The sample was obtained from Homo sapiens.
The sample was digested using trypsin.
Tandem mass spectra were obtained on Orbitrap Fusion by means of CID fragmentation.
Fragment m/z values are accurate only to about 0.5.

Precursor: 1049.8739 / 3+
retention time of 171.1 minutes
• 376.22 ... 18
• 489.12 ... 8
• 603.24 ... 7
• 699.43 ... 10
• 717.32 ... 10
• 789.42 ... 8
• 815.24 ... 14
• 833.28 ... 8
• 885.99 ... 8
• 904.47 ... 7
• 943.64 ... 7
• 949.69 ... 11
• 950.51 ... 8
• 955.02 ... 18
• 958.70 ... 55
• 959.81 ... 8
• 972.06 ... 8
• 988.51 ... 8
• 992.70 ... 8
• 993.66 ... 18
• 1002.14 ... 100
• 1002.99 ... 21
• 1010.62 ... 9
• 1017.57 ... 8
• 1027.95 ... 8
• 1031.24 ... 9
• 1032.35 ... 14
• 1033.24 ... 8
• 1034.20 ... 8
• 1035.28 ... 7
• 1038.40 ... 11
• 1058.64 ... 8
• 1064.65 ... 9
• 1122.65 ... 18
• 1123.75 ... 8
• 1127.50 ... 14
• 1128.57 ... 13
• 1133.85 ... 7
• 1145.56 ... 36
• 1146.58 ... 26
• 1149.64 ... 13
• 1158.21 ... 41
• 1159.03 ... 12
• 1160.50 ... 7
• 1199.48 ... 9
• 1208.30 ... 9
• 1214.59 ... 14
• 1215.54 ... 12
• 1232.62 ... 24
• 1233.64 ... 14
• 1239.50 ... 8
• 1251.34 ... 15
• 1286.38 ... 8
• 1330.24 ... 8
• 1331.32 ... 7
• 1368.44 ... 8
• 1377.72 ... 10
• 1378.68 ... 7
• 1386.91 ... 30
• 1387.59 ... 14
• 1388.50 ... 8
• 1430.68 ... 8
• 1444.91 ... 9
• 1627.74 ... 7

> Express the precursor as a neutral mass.
Neutral mass: 3146.600 Da; formula: (m/z − 1.00728) × 3.

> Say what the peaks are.
376.22	y1+
489.12	y2+
603.24	y3+
717.32	y4+
1160.50	y8+
958.70	y15++
1002.14	y16++
1058.64	y17++
1122.65	y18++
1158.21	y19++
1251.34	y21++
1368.44	y23++
833.28	b8+
904.47	b9+
1032.35	b10+
1145.56	b11+
1232.62	b12+
1330.24	b25++
1386.91	b26++
699.43	y4-H2O+
949.69	y15-H2O++
815.24	b8-H2O+
1127.50	b11-H2O+
1214.59	b12-H2O+
1627.74	b16-NH3+
1377.72	b26-H2O++
1033.24	b10+ iso1
1146.58	b11+ iso1
1215.54	b12-H2O+ iso1
1233.64	b12+ iso1

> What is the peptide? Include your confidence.
AVEIYASVAQLSPLDSETLENEANNIK(+229.16)
Estimated probability: 90%

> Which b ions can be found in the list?
b8, b9, b10, b11, b12, b25 and b26.

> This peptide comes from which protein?
Laminin subunit gamma-1 (LAMC1, P11047), residues 1264 to 1290.

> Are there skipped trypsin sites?
No.

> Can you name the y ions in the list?
y1, y2, y3, y4, y8, y15, y16, y17, y18, y19, y21 and y23.